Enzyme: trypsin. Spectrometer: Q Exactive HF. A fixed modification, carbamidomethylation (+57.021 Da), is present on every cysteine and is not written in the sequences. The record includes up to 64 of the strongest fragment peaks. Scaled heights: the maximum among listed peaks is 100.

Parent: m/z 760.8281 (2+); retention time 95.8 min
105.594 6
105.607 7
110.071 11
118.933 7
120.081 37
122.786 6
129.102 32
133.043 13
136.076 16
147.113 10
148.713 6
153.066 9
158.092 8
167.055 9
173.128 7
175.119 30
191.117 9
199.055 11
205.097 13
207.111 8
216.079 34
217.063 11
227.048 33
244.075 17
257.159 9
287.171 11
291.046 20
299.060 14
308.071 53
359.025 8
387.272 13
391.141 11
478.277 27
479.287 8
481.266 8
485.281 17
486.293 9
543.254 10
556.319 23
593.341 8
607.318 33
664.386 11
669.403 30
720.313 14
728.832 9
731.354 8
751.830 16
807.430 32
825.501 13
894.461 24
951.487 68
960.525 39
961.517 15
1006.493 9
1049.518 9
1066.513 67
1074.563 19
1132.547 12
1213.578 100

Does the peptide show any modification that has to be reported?
Yes, as follows: oxidation on M2.

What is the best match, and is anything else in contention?
CM(+15.99)FDGSSIEGFVR
Confidence: firm, 99%

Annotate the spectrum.
120.081 imm. F | 133.043 a1 | 158.092 y1-NH3 | 175.119 y1 | 205.097 int GF | 244.075 b2-CH4SO | 257.159 y2-NH3 | 308.071 b2 | 391.141 b3-CH4SO | 478.277 y4 | 607.318 y5 | 728.832 prec-CH4SO^2 | 751.830 prec-H2O^2 | 807.430 y7 | 894.461 y8 | 951.487 y9 | 1066.513 y10 | 1213.578 y11

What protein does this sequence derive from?
Glutamine synthetase (BATR1942_06540, A0ABM5LWZ5), residues 50 to 62.

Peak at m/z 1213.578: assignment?
Ion y11 is the peak at m/z 1213.578: the last 11 residues (FDGSSIEGFVR), charge 1+.

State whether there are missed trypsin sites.
Zero.